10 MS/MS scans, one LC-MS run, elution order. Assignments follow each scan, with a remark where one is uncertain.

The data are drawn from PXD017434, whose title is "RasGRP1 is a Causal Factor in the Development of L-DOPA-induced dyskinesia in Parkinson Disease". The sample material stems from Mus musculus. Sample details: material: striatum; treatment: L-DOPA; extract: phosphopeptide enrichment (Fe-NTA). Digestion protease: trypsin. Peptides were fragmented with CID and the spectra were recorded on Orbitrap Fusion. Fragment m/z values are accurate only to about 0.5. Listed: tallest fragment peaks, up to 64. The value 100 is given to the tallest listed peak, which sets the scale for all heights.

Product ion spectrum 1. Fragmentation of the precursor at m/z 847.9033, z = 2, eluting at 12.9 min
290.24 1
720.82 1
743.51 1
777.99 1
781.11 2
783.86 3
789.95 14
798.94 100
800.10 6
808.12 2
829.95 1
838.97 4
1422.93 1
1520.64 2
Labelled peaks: y2 at 290.24 | b10 at 1520.64 | b3-H3PO4 at 743.51 | b10-H3PO4 at 1422.93 | parent-H3PO4++ at 798.94 | parent-H2O++ at 838.97
Candidate: [TMT6plex]-K[TMT6plex]SS[Phospho]SSSSSEDR
Assignment confidence: 20%
Also possible: [TMT6plex]-K[TMT6plex]S[Phospho]SSSSSSEDR [15%]; [TMT6plex]-K[TMT6plex]SSSS[Phospho]SSSEDR [10%]; [TMT6plex]-K[TMT6plex]SSSSS[Phospho]SSEDR [10%]

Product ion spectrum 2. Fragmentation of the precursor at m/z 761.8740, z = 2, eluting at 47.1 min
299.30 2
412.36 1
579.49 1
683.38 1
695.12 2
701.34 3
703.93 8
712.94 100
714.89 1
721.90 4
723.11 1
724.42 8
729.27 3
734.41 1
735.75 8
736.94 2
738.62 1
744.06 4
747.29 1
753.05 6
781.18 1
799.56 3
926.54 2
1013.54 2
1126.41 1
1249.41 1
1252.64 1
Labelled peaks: y5 at 724.42 | y7 at 926.54 | y8 at 1013.54 | b5 at 799.56 | b2-H3PO4 at 412.36 | b5-H3PO4 at 701.34 | parent-H3PO4++ at 712.94 | parent-H2O++ at 753.05
Candidate: [TMT6plex]-S[Phospho]ISSDSSSSK[TMT6plex]
Assignment confidence: 90%
Mass error: +0.3 ppm
Explained intensity: 74%
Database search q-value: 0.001

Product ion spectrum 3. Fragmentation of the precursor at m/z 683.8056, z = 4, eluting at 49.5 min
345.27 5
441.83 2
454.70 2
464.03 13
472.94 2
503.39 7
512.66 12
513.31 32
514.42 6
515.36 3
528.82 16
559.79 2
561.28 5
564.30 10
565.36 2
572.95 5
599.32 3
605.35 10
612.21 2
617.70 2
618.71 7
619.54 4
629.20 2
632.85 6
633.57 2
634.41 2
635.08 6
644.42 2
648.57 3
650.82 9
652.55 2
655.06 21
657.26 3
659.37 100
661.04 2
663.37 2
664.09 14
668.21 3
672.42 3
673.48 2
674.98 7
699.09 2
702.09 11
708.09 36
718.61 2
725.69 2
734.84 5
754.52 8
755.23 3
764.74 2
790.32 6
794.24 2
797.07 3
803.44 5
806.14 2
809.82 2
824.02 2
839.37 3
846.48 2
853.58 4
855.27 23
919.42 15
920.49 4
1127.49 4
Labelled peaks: y5 at 513.31 | y9++ at 512.66 | y16++ at 803.44 | y18+++ at 605.35 | b3 at 561.28 | b6 at 919.42 | b7++ at 528.82 | b8 at 1127.49 | b8++ at 564.30 | b15++ at 855.27 | y9-H3PO4++ at 464.03 | y14-H3PO4++ at 657.26 | y16-H3PO4++ at 754.52 | b19-H3PO4+++ at 708.09 | parent-H3PO4++++ at 659.37 | y5 iso1 at 514.42 | b6 iso1 at 920.49
Candidate: [TMT6plex]-DSEGWDHAHGGGTGDTSRS[Phospho]PAGLR
Assignment confidence: 90%
Also possible: [TMT6plex]-DSEGWDHAHGGGTGDTS[Phospho]RSPAGLR [5%]
Mass error: -0.2 ppm
Explained intensity: 62%
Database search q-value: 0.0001

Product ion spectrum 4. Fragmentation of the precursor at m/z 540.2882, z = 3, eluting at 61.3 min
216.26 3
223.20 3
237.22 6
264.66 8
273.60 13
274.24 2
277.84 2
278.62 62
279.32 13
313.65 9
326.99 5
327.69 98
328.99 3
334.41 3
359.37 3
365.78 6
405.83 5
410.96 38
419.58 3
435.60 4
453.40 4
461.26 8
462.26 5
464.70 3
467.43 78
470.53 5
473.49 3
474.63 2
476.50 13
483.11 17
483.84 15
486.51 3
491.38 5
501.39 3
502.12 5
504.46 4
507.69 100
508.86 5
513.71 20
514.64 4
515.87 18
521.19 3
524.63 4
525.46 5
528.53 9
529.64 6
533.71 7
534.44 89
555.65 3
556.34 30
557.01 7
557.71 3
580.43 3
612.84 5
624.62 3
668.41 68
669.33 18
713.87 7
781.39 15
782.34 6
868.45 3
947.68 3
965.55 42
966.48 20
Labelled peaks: y6 at 668.41 | y7 at 781.39 | y8 at 868.45 | y9 at 965.55 | y9++ at 483.11 | b6++ at 476.50 | b3-H3PO4 at 556.34 | b3-H3PO4++ at 278.62 | b6-H2O++ at 467.43 | b7-H2O++ at 515.87 | b3++ or b4-H3PO4++ at 327.69 | parent-H3PO4+++ at 507.69 | parent-H2O+++ at 534.44 | y6 iso1 at 669.33 | y7 iso1 at 782.34 | y9 iso1 at 966.48
Candidate: [TMT6plex]-SRT[Phospho]PSLPTPPTR
Assignment confidence: 90%
Also possible: [TMT6plex]-S[Phospho]RTPSLPTPPTR [5%]
Mass error: -0.9 ppm
Explained intensity: 70%

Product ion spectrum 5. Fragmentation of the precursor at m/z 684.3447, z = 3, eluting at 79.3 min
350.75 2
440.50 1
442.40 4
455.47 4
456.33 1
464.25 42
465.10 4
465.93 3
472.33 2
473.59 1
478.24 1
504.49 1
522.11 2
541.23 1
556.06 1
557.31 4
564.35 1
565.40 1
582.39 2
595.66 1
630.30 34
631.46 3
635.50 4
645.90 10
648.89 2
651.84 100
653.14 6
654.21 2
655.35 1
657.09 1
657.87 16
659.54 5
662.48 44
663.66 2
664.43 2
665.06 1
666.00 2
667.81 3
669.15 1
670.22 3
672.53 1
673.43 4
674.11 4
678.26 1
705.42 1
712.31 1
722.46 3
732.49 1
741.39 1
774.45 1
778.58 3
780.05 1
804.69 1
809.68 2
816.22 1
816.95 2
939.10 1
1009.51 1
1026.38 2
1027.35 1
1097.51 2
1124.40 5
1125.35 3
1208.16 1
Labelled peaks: y8++ at 464.25 | y10++ at 557.31 | y12++ at 662.48 | b8 at 1124.40 | b4-H3PO4 at 630.30 | b8-H3PO4 at 1026.38 | parent-H3PO4+++ at 651.84 | b4-H3PO4 iso1 at 631.46 | b8-H3PO4 iso1 at 1027.35 | b8 iso1 at 1125.35
Candidate: [TMT6plex]-EMGT[Phospho]PLADTPTRPVTR
Assignment confidence: 90%
Mass error: +0.1 ppm
Explained intensity: 65%
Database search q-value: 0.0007

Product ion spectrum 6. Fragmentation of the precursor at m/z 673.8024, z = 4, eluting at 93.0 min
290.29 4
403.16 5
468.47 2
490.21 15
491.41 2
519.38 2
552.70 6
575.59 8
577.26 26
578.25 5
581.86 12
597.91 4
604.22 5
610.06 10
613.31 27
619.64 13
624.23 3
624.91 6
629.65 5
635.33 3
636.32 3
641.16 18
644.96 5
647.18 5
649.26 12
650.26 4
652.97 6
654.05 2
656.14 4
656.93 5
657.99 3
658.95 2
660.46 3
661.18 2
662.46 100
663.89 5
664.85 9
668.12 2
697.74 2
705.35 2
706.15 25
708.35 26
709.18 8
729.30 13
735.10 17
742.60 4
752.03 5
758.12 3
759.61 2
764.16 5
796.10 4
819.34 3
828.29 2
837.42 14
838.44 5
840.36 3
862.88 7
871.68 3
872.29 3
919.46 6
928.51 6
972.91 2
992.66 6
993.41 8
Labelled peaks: y2 at 290.29 | y3 at 403.16 | y4 at 490.21 | y5 at 577.26 | y6 at 708.35 | y7 at 837.42 | b17++ at 928.51 | b17+++ at 619.64 | b18+++ at 662.46 | b19+++ at 706.15 | y16+++ or b16+++ at 581.86 | y14++ or b20+++ at 735.10 | y4 iso1 at 491.41 | y5 iso1 at 578.25 | y6 iso1 at 709.18 | y7 iso1 at 838.44
Candidate: [TMT6plex]-AS[Phospho]PALGSGHHDGSGDSLEMSSLDR
Assignment confidence: 45%
Also possible: [TMT6plex]-ASPALGSGHHDGS[Phospho]GDSLEMSSLDR [40%]; [TMT6plex]-ASPALGSGHHDGSGDS[Phospho]LEMSSLDR [10%]

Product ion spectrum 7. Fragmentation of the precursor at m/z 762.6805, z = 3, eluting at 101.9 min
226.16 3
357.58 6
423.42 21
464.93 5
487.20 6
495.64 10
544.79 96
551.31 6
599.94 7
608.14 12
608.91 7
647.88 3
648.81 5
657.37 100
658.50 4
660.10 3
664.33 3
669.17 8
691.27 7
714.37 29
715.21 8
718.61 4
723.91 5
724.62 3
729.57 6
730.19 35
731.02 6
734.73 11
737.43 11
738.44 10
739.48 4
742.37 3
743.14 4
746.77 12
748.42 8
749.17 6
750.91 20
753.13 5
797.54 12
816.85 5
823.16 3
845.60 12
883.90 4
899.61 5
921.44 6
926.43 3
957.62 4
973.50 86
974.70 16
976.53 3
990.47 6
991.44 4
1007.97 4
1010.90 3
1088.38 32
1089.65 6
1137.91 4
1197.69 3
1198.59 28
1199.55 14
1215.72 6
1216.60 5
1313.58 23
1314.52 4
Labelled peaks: y5 at 551.31 | y9 at 1088.38 | y9++ at 544.79 | y11 at 1313.58 | b6 at 714.37 | b7++ at 423.42 | b8 at 973.50 | b10 at 1198.59 | y9-H3PO4 at 990.47 | y9-H3PO4++ at 495.64 | b5 or y11++ at 657.37 | y16-H3PO4++ or b7 at 845.60 | parent-H3PO4+++ at 730.19 | b6 iso1 at 715.21 | b8 iso1 at 974.70 | b10 iso1 at 1199.55 | y11 iso1 at 1314.52
Candidate: [TMT6plex]-TAPSAGMQPQPS[Phospho]LC[Carbamidomethyl]SSAMR
Assignment confidence: 35%
Also possible: [TMT6plex]-TAPSAGMQPQPSLC[Carbamidomethyl]S[Phospho]SAMR [30%]; [TMT6plex]-TAPSAGMQPQPSLC[Carbamidomethyl]SS[Phospho]AMR [25%]

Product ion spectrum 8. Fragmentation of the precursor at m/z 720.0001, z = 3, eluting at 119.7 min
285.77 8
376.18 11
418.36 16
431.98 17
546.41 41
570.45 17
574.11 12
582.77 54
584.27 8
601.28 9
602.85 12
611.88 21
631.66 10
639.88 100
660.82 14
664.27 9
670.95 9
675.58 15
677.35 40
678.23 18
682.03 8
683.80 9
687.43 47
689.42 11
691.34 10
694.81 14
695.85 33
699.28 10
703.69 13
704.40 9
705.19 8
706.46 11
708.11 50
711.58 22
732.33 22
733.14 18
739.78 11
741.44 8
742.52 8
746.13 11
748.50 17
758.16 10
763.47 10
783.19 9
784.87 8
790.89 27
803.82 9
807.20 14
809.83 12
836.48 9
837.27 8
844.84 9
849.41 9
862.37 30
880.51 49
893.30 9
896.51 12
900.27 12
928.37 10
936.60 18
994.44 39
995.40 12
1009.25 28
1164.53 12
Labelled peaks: y3 at 418.36 | y4 at 546.41 | y5 at 677.35 | y6 at 748.50 | y7 at 849.41 | y8 at 936.60 | y10 at 1164.53 | y10++ at 582.77 | y11++ at 639.88 | y12++ at 689.42 | b6 at 880.51 | b7 at 994.44 | b9++ at 611.88 | b12++ at 741.44 | b13++ at 807.20 | b15++ at 928.37 | b5-H2O at 763.47 | b7-H3PO4 at 896.51 | b13-H3PO4++ at 758.16 | parent-H3PO4+++ at 687.43 | y5 iso1 at 678.23 | b7 iso1 at 995.40
Candidate: [TMT6plex]-SVS[Phospho]PTVNPMSTAMQNER
Assignment confidence: 80%
Also possible: [TMT6plex]-SVSPT[Phospho]VNPMSTAMQNER [15%]; [TMT6plex]-S[Phospho]VSPTVNPMSTAMQNER [5%]

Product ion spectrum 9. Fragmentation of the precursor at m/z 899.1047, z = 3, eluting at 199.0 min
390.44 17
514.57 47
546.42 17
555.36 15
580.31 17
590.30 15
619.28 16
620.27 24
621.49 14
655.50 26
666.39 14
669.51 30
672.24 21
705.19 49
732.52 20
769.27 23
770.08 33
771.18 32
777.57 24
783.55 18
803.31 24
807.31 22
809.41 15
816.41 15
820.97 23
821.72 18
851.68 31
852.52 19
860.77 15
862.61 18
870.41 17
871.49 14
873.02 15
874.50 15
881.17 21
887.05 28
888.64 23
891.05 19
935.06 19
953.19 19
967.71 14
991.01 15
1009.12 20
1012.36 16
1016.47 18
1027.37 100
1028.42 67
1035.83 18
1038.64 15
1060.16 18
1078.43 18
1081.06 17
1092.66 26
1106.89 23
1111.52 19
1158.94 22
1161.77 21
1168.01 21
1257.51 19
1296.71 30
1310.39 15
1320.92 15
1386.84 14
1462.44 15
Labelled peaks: y3 at 620.27 | y4 at 783.55 | y6 at 1027.37 | y6++ at 514.57 | b11++ at 655.50 | b12++ at 705.19 | b13++ at 769.27 | b17++ at 1038.64 | b15-H2O++ at 874.50 | b19-H3PO4++ at 1111.52 | y6 iso1 at 1028.42
Candidate: [TMT6plex]-LEGAGS[Phospho]ATIAEVEMPFYEDK[TMT6plex]
Assignment confidence: 55%
Also possible: [TMT6plex]-LEGAGSAT[Phospho]IAEVEMPFYEDK[TMT6plex] [35%]

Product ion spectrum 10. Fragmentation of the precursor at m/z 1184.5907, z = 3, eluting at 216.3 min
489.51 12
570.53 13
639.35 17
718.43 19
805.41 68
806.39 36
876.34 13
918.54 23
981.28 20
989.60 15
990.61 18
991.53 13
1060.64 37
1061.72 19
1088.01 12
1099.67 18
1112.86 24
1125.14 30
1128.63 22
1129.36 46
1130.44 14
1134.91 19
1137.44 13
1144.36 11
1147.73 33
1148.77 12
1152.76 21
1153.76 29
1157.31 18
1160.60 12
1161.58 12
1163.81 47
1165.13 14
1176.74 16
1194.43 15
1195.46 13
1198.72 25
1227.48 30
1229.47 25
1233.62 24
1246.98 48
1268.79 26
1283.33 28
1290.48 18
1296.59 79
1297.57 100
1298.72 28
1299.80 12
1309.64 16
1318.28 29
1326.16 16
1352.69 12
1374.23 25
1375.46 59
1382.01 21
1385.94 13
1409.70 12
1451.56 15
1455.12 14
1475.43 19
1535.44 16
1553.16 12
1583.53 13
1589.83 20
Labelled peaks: y2 at 489.51 | y4 at 718.43 | y5 at 805.41 | y6 at 918.54 | y7 at 989.60 | y8 at 1060.64 | y19++ at 1128.63 | y20++ at 1194.43 | y25++ at 1409.70 | b10 at 1296.59 | b21++ at 1246.98 | b24++ at 1374.23 | b11-H2O at 1375.46 | b23-H3PO4++ at 1268.79 | y5 iso1 at 806.39 | y8 iso1 at 1061.72
Candidate: [TMT6plex]-SYS[Phospho]SSSGSLMPSLENLDLSQVAAISNDLK[TMT6plex]
Assignment confidence: 20%
Also possible: [TMT6plex]-SYSS[Phospho]SSGSLMPSLENLDLSQVAAISNDLK[TMT6plex] [20%]; [TMT6plex]-SYSSS[Phospho]SGSLMPSLENLDLSQVAAISNDLK[TMT6plex] [10%]; [TMT6plex]-S[Phospho]YSSSSGSLMPSLENLDLSQVAAISNDLK[TMT6plex] [10%]